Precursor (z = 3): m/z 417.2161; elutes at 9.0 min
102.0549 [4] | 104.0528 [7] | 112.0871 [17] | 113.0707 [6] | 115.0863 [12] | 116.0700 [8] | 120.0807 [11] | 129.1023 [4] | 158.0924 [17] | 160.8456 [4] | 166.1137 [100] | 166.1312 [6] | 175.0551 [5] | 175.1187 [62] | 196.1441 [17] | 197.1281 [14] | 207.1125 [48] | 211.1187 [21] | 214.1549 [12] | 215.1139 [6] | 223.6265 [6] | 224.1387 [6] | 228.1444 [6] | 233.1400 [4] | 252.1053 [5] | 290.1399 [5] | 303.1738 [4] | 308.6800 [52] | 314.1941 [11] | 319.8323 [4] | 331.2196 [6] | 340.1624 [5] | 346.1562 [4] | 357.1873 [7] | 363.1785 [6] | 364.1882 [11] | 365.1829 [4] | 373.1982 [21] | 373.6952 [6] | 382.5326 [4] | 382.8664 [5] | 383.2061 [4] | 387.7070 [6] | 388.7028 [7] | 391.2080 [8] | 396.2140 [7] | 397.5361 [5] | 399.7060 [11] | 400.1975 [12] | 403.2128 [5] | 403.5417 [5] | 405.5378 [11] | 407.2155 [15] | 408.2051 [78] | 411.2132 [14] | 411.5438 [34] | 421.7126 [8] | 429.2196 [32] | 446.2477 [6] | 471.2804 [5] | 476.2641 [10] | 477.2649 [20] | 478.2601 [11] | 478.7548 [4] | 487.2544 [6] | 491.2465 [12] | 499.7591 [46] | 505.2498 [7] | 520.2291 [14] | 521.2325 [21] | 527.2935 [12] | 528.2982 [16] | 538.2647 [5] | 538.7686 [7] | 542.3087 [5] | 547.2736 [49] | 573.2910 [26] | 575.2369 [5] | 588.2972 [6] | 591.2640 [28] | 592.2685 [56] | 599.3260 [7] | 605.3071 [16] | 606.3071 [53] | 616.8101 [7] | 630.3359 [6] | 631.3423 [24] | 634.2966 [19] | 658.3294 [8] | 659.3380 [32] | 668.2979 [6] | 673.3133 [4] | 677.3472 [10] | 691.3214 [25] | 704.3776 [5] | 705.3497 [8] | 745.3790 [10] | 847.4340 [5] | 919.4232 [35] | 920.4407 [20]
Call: SFRNEGIDRR, probable, 90%
Modified residues: none
Monoisotopic mass: 1248.6323 Da
Error: -4.7 ppm
Intensity explained: 43%
Bond coverage: 7 of 9
Order taken from the database: S1-R3
Annotation: imm E at 102.0549, imm R-NH3 at 112.0871, imm F at 120.0807, y1-NH3 at 158.0924, y2++ at 166.1137, y1 at 175.1187, a2 at 207.1125, y3-NH3++ at 215.1139, y3++ at 223.6265, y5++ at 308.6800, y2-NH3 at 314.1941, y2 at 331.2196, b6++ at 346.1562, y6++ at 373.1982, b3 at 391.2080, precursor-H2O+++ at 411.2132, precursor-NH3+++ at 411.5438, y7-NH3++ at 421.7126, y3-NH3 at 429.2196, y3 at 446.2477, y8-NH3++ at 499.7591, b4 at 505.2498, b9++ at 538.2647, y4-NH3 at 542.3087, y9-NH3++ at 573.2910, y5-NH3 at 599.3260, b5 at 634.2966, b6-H2O at 673.3133, b6 at 691.3214, b8 at 919.4232
Probable second peptide in the scan: ARELGMR, charge 2, m/z 416.73; its peaks: b2 at 228.1444, b3 at 357.1873, y3 at 363.1785, y4 at 476.2641, b5 at 527.2935, y5 at 605.3071, b6 at 658.3294

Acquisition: The sample originates from Akkermansia muciniphila ATCC BAA-835. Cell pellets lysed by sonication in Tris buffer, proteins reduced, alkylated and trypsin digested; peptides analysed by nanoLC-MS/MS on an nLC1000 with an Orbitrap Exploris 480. Sample details: strain: MucT (ATCC BAA-835); material: cells; medium: basal medium; treatment: vehicle control; time: 12 h. The proteins had been digested by trypsin. Run on Orbitrap Exploris 480, fragmented with HCD.